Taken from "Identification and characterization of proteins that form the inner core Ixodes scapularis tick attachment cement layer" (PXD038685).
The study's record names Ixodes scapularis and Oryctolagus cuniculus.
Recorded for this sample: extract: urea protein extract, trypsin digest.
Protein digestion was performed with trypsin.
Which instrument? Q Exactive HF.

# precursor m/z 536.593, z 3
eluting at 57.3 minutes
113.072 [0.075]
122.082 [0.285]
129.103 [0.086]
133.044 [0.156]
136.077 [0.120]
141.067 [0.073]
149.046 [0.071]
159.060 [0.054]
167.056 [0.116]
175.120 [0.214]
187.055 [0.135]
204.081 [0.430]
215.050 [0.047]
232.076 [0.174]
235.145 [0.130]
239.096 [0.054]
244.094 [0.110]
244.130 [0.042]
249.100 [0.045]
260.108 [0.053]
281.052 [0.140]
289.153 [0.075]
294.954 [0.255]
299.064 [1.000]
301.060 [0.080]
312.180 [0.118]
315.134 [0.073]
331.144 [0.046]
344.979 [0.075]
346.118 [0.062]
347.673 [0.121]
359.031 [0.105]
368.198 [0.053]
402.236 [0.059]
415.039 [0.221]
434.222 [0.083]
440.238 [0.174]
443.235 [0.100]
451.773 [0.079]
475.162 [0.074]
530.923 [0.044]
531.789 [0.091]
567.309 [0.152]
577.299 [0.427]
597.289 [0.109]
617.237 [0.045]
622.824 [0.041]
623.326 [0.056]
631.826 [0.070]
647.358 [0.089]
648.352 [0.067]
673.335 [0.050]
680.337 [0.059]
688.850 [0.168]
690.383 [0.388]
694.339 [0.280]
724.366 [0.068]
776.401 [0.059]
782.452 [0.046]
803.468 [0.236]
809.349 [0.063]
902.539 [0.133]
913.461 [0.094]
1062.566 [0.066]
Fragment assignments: 175.120 (y_1) | 312.180 (y_2) | 440.238 (y_3) | 577.299 (y_4) | 289.153 (y_4 2+) | 690.383 (y_5) | 803.468 (y_6) | 402.236 (y_6 2+) | 902.539 (y_7) | 451.773 (y_7 2+) | 1062.566 (y_8) | 531.789 (y_8 2+) | 567.309 (y_9 2+) | 631.826 (y_10 2+) | 688.850 (y_11 2+) | 724.366 (y_12 2+) | 232.076 (b_2) | 346.118 (b_3) | 475.162 (b_4) | 622.824 (y_10-H2O 2+) | 680.337 (y_11-NH3 2+) | 133.044 (a_1) | 204.081 (a_2) | 530.923 (precursor-NH3 3+) | 244.094 (NE internal) | 260.108 (C(cam)V internal) | 315.134 (ANE internal) | 331.144 (AC(cam)V internal) | 623.326 (y_10-H2O 2+ isotope)
Suggested sequence: C(cam)ANEAC(cam)VILHQHR
Reliability: secure, 99%
Chemical formula: C65H106N24O20S2
Calculated monoisotopic mass: 1606.7457 Da
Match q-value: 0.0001
Protein match: Secreted protein, putative (IscW_ISCW024710, B7Q5W0)
Protein positions: 56-68
Organism: Ixodes scapularis
Neutral mass: 1606.757 Da